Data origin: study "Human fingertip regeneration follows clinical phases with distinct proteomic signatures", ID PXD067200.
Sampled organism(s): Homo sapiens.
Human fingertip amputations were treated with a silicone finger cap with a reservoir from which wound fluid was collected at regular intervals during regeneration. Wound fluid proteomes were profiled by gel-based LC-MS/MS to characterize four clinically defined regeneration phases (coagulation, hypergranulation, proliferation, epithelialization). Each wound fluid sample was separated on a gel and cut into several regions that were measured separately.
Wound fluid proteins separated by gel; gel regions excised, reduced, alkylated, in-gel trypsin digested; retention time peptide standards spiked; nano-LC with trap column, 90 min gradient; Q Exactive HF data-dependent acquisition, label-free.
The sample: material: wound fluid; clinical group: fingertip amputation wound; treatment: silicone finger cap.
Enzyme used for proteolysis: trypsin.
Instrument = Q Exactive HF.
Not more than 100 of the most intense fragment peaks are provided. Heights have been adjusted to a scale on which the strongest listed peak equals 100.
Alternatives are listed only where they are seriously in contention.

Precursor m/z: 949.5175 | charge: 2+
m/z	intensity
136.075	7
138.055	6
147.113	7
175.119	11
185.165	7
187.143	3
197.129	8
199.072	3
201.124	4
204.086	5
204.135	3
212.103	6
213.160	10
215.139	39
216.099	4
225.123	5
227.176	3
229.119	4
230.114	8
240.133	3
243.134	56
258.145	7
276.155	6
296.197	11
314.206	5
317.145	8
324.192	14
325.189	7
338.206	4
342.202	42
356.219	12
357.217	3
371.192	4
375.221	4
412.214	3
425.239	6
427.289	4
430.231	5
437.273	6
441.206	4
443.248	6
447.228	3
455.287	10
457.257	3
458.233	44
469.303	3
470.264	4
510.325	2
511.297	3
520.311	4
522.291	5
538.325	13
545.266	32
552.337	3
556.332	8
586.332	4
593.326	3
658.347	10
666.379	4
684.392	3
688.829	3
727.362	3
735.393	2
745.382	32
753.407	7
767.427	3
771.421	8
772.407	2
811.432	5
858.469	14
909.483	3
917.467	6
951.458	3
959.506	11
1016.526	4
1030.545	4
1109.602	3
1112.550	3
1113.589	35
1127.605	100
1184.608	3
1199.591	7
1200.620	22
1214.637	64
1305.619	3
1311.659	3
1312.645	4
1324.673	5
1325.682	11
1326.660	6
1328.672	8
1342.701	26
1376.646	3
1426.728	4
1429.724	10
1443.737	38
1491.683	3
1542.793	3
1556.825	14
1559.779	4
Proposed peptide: EIVLTQSPATLSLSPGER
Certainty: 99%
Close rivals: -
Modified residues: none
Backbone bonds with an ion: 14 of 17
Stretches of unproven order: E1-I2, P15-E17
Labelled peaks: 175.119 -> y1; 185.165 -> int IV-CO; 201.124 -> int LS; 212.103 -> int TQ-H2O; 213.160 -> int IV; 215.139 -> a2; 216.099 -> int QS; 225.123 -> b2-H2O; 230.114 -> int TQ; 243.134 -> b2; 314.206 -> a3; 317.145 -> int TQS; 324.192 -> b3-H2O; 342.202 -> b3; 427.289 -> a4; 430.231 -> int LTQS; 437.273 -> b4-H2O; 441.206 -> y4-NH3; 455.287 -> b4; 458.233 -> y4; 538.325 -> b5-H2O; 545.266 -> y5; 556.332 -> b5; 658.347 -> y6; 666.379 -> b6-H2O; 684.392 -> b6; 727.362 -> y7-H2O; 745.382 -> y7; 753.407 -> b7-H2O; 771.421 -> b7; 858.469 -> y8; 959.506 -> y9; 1030.545 -> y10; 1109.602 -> y11-H2O; 1127.605 -> y11; 1214.637 -> y12; 1324.673 -> y13-H2O; 1325.682 -> y13-NH3; 1342.701 -> y13; 1426.728 -> y14-NH3; 1443.737 -> y14; 1556.825 -> y15